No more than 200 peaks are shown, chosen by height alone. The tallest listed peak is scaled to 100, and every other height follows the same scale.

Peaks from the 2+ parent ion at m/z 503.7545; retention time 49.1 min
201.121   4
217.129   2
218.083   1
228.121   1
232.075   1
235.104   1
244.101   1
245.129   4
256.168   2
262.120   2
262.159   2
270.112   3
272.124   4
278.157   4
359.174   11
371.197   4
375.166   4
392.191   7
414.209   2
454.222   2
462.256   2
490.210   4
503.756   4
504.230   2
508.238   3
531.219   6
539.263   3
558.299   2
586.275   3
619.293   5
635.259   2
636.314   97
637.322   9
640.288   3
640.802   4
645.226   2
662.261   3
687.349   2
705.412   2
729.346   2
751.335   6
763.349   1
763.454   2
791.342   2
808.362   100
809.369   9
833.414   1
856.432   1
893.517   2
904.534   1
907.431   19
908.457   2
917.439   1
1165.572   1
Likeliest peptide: VVGDPFNMK - 99%
PTMs: none
Chemical formula: C45H71N11O13S
Theoretical neutral mass: 1005.4954 Da
Error: -0.9 ppm
Share of listed intensity explained: 79%
Bonds covered: 7 of 8
Neutral mass: 1005.494 Da
Residues the ladder does not order: M8-K9
Annotation: int. PF = 245.129 | b3 = 256.168 | int. FN = 262.120 | int. VGD = 272.124 | y2 = 278.157 | b4 = 371.197 | y3-NH3 = 375.166 | y3 = 392.191 | y8²⁺ = 454.222 | int. PFNM = 490.210 | p²⁺ = 503.756 | y4 = 539.263 | y5-NH3 = 619.293 | y5 = 636.314 | y5+i = 637.322 | b7 = 729.346 | y6 = 751.335 | y7-NH3 = 791.342 | y7 = 808.362 | y7+i = 809.369 | y8 = 907.431

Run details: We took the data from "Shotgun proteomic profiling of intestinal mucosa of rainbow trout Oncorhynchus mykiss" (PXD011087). The sample was prepared from Oncorhynchus mykiss. Experimental condition: material: posterior intestinal mucosa; treatment: Yersinia ruckeri biotype 1 (CSF007-82) bath exposure; time: 3 days post exposure; extract: FASP tryptic digest. Digestion protease: trypsin. The experiment used TripleTOF 5600 as its mass spectrometer.